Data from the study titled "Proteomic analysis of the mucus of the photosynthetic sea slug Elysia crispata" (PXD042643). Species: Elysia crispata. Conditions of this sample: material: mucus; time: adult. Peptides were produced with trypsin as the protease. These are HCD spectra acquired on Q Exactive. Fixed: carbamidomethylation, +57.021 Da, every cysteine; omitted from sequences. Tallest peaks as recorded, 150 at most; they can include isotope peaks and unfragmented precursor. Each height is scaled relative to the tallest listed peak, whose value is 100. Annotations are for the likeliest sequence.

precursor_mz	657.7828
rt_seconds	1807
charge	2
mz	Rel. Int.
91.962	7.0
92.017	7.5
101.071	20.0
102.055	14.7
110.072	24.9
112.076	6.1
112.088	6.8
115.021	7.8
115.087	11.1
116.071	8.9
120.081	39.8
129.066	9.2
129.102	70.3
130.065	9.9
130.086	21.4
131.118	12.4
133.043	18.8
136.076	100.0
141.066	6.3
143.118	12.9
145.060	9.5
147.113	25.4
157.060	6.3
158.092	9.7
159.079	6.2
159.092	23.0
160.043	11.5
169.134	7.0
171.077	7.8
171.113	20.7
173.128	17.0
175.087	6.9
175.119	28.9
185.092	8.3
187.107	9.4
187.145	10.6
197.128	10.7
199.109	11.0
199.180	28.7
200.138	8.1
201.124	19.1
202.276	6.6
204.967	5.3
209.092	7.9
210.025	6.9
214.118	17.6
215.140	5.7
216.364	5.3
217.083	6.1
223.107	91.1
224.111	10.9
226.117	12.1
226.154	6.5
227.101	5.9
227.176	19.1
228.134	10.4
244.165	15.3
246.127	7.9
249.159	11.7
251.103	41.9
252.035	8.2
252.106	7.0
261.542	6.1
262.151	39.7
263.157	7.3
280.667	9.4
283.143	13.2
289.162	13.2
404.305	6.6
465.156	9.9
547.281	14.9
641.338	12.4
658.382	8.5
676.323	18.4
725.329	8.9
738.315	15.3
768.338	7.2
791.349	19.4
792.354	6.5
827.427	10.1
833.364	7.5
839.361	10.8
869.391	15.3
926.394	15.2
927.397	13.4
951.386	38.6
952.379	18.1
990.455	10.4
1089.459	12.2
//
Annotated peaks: y1 175.119, y2 262.151, y5 547.281, y6 676.323, y7 791.349, y8 951.386, b2 251.103, y1-NH3 158.092, a2 223.107, E immonium 102.055, R-NH3 immonium 112.088, C(cam) immonium 133.043, Y immonium 136.076, a2 13C 224.111, b2 13C 252.106, y2 13C 263.157, y7 13C 792.354
Ranked matches:
- SYICDEGLDSR (prob. 99%)
Molecular formula: C53H83N15O22S | Precursor mass error: -3.6 ppm | Matched intensity: 34% | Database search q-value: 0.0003 | Source protein: Poly [ADP-ribose] polymerase (RRG08_010538, A0AAE1ANU2) | Precursor neutral mass: 1313.551 Da
Apparently also in the isolation window: LLYSTGGYGDGGR, 2+, precursor 658.32. Ions: b2 227.176, y3 289.162, y8 738.315, y9 839.361, y10 926.394, y11 1089.459